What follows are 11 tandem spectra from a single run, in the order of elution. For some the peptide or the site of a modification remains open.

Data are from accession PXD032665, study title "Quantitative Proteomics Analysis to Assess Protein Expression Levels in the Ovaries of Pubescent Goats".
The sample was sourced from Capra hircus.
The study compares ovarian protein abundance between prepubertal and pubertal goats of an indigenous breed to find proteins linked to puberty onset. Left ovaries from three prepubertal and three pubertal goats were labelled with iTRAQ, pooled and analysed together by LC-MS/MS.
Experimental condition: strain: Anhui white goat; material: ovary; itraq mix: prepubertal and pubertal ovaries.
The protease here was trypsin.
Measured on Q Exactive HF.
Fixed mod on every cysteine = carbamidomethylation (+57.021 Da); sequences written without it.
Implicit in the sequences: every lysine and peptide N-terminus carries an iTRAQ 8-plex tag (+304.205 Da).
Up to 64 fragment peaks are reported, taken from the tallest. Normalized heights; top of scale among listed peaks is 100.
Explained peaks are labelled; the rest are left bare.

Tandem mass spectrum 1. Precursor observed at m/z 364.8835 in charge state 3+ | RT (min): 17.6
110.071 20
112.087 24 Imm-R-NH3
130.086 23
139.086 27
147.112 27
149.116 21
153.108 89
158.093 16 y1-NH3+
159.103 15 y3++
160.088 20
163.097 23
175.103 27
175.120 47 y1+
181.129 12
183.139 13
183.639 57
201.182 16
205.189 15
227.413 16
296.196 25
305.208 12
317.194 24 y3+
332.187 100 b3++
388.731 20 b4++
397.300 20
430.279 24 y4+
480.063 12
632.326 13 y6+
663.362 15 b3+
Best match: RSDLAAR, 45%

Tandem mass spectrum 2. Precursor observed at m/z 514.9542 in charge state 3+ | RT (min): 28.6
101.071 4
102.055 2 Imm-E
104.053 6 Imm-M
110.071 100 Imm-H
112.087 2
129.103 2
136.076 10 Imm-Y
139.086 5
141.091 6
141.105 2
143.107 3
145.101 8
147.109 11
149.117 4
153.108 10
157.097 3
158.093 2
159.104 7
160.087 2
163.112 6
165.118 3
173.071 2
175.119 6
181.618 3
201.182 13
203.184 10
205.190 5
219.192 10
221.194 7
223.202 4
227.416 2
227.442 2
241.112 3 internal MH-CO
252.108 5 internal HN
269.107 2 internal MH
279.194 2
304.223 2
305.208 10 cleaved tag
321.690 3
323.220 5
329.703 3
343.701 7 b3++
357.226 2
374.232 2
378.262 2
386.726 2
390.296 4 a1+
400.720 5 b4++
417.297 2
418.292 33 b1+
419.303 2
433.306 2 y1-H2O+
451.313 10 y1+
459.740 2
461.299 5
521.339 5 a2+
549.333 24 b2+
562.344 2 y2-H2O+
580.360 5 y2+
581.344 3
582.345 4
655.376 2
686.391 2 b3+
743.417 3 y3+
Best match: IMHNYEK, 80%

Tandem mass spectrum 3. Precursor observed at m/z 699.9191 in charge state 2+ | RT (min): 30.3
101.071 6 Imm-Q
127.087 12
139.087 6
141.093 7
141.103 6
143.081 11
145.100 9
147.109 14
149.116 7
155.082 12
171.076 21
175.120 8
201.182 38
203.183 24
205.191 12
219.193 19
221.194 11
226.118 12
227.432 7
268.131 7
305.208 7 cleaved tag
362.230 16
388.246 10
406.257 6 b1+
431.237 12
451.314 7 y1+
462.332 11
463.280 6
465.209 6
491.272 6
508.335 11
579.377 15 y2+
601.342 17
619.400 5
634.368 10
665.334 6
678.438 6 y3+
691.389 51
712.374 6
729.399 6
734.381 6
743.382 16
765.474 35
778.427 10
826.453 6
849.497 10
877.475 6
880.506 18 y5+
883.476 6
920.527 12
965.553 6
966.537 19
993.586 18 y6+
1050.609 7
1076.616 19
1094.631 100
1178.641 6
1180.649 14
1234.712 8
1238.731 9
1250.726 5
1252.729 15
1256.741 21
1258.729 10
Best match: TISDVQK, 60%; alternatively TIDSVQK, 15%
These differ by one swap of neighbours.

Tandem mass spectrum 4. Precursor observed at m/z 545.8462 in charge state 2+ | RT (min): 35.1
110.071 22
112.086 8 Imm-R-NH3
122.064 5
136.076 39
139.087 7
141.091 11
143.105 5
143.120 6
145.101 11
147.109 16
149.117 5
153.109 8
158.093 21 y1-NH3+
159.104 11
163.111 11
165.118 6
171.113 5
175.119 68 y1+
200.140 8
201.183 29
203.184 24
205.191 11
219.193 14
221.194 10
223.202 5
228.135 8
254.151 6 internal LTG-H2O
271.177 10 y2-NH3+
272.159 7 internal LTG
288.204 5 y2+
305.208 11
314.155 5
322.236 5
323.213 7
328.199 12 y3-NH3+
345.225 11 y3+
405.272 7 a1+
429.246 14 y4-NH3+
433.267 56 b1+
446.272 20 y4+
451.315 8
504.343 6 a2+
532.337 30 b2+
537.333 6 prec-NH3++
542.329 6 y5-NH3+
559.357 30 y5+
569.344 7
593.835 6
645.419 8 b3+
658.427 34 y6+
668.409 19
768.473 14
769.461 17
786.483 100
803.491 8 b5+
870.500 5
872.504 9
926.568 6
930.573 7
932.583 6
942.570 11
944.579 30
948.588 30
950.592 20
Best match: QVLTGLR, 85%
Modified residues: only the fixed ones
Matched intensity: 38%
Bond coverage: 6 of 6
Order taken from the database: none

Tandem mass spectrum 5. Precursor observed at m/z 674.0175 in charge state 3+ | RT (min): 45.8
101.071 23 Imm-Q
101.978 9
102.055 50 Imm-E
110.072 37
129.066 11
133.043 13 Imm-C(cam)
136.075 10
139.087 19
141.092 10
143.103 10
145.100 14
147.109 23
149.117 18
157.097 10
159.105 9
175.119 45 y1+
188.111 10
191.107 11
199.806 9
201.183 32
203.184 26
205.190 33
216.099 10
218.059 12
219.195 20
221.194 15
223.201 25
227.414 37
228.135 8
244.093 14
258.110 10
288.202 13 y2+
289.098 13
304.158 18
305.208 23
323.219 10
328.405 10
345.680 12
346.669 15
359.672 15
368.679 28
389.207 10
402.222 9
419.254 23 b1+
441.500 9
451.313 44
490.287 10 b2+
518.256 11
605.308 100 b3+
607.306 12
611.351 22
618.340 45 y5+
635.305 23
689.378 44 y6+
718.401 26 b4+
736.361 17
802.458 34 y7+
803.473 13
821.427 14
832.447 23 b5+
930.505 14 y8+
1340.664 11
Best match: NADINEEQLAGCILR, 99%
Modified residues: only the fixed ones
Matched intensity: 37%
Bond coverage: 11 of 14
Order taken from the database: G11-I13

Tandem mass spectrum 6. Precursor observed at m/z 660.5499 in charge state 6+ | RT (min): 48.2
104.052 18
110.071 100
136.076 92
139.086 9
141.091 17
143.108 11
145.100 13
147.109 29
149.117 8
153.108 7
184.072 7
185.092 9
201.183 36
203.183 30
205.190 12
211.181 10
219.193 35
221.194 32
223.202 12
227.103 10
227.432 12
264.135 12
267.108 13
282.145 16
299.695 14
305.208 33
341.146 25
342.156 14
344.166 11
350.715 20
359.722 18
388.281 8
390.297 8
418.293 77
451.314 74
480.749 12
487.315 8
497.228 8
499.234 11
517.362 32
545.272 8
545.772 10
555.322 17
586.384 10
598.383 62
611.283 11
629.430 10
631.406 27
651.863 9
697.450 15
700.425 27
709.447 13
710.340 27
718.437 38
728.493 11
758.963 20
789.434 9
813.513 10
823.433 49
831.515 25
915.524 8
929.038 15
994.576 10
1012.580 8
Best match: unidentified

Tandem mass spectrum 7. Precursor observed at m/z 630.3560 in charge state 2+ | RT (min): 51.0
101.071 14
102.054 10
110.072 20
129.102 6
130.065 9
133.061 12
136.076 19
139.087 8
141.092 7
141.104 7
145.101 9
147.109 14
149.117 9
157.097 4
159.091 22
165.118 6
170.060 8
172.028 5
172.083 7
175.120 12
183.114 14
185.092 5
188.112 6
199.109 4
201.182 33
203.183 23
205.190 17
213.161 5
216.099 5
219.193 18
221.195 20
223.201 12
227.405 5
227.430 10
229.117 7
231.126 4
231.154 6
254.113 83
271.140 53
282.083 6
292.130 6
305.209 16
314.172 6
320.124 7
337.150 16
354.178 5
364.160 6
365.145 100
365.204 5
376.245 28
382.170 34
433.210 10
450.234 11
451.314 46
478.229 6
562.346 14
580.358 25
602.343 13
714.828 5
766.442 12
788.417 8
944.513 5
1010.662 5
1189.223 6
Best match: unknown

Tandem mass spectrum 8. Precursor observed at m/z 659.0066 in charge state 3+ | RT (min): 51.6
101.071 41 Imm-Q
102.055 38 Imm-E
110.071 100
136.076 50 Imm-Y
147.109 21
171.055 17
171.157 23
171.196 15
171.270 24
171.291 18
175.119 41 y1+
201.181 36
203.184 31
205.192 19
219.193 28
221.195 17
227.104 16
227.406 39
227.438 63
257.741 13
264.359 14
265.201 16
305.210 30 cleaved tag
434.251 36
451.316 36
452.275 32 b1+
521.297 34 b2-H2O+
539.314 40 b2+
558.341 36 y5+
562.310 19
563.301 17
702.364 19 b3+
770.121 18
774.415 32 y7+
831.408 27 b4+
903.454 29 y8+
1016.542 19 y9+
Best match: FSYEQLETDLQAAR, 95%
Modified residues: only the fixed ones
Matched intensity: 42%
Bond coverage: 9 of 13
Order taken from the database: T8-D9, L10-A13

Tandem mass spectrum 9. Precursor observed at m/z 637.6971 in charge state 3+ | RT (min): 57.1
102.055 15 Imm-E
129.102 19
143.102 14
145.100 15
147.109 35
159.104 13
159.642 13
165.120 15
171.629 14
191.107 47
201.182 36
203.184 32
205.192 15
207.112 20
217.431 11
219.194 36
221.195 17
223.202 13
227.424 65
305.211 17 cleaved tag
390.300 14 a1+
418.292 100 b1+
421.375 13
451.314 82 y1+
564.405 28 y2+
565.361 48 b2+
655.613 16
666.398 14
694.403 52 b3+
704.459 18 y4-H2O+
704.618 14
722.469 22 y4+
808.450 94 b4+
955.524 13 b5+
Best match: LFENFSFGTLK, 98%
Modified residues: only the fixed ones
Matched intensity: 51%
Bond coverage: 8 of 10
Order taken from the database: S6-F7, G8-T9

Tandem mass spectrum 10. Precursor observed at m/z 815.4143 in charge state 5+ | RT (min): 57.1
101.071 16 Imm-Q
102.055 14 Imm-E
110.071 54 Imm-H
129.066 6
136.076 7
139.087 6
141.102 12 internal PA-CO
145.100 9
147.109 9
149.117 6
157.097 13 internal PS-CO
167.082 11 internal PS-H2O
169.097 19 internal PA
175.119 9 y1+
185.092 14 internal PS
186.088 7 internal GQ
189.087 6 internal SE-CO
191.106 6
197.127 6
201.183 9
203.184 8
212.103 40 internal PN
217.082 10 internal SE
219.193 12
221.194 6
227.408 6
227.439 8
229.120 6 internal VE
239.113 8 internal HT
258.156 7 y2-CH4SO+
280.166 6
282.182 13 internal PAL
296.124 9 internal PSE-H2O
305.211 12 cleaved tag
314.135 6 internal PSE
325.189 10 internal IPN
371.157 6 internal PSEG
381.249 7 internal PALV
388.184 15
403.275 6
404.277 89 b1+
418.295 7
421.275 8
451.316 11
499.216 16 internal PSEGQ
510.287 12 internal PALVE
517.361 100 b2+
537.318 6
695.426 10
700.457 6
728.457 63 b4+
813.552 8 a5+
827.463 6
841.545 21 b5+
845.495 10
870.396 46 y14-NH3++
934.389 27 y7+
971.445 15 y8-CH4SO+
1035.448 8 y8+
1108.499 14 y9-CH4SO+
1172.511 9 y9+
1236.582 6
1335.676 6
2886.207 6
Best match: VIPNLPSEGQPALVEIHSMETLLQHTPEQEEM[Oxidation]R, 90%
Modified residues: oxidation on M32
Matched intensity: 78%
Bond coverage: 8 of 32
Order taken from the database: P3-N4, P6-Q24, P27-M32

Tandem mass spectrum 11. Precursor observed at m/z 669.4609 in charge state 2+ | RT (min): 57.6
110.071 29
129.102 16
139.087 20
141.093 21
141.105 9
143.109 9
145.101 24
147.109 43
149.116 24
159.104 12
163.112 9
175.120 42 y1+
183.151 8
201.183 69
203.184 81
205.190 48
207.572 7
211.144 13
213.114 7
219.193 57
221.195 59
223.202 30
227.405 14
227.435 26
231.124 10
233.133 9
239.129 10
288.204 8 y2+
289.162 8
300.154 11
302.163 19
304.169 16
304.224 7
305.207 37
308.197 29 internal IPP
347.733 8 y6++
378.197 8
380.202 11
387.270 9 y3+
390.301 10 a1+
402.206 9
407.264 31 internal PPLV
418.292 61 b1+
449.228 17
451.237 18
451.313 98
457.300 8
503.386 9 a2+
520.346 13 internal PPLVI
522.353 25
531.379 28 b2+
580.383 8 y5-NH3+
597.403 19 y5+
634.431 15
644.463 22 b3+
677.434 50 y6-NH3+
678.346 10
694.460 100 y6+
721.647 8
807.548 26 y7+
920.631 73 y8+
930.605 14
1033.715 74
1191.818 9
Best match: ILIPPLVIR, 90%
Modified residues: only the fixed ones
Matched intensity: 33%
Bond coverage: 7 of 8
Protein match: Serine-protein kinase ATM (ATM, A0A452EWL0)
Position in protein: 1256-1264
Order taken from the database: P5-L6